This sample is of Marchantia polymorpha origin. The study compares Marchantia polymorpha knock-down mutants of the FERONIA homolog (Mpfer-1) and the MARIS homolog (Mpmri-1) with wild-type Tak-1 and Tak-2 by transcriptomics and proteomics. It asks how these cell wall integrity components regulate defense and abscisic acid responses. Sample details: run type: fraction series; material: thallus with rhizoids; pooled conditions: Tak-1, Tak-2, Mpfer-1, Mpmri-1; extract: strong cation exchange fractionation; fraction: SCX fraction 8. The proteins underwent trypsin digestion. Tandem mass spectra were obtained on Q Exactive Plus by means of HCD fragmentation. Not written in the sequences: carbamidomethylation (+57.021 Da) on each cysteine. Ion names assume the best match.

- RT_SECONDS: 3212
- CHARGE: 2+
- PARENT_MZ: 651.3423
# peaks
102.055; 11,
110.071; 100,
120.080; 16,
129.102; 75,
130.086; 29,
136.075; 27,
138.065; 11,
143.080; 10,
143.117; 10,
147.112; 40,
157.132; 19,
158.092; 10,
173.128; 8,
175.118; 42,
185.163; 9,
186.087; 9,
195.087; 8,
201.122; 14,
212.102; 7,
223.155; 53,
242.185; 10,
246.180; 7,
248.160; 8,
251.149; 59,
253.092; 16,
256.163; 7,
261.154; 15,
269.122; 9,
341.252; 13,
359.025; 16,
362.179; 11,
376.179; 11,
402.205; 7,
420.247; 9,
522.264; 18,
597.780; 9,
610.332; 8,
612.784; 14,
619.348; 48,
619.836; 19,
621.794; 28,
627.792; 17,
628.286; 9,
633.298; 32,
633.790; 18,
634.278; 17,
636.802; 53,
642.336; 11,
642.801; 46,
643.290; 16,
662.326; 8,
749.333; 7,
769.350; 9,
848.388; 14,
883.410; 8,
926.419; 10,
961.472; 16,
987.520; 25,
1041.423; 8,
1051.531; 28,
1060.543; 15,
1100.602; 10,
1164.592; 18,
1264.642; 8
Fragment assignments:
| m/z | ion |
|---|---|
| 102.055 | imm. E |
| 110.071 | imm. H |
| 129.102 | y1-H2O |
| 130.086 | y1-NH3 |
| 147.112 | y1 |
| 223.155 | a2 |
| 246.180 | y2 |
| 251.149 | b2 |
| 362.179 | b3-H2O |
| 376.179 | b6-H2O++ |
| 420.247 | y4 |
| 642.336 | precursor-H2O++ |
| 769.350 | b6 |
| 1051.531 | y9 |
What it could be: {"HLEEIM[Oxidation]LSSVK": "99%"}
Mods: oxidation on M6
Chemical formula: C56H96N14O19S
Calculated monoisotopic mass: 1300.6697 Da
Error: +0.3 ppm
Share of listed intensity explained: 36%
Bond coverage: 5 of 10
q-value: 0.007
Source protein: Phenylalanine ammonia-lyase (Mp_1g05190, A0AAF6ALP3)
Position in protein: 197-207
Protein's organism: Marchantia polymorpha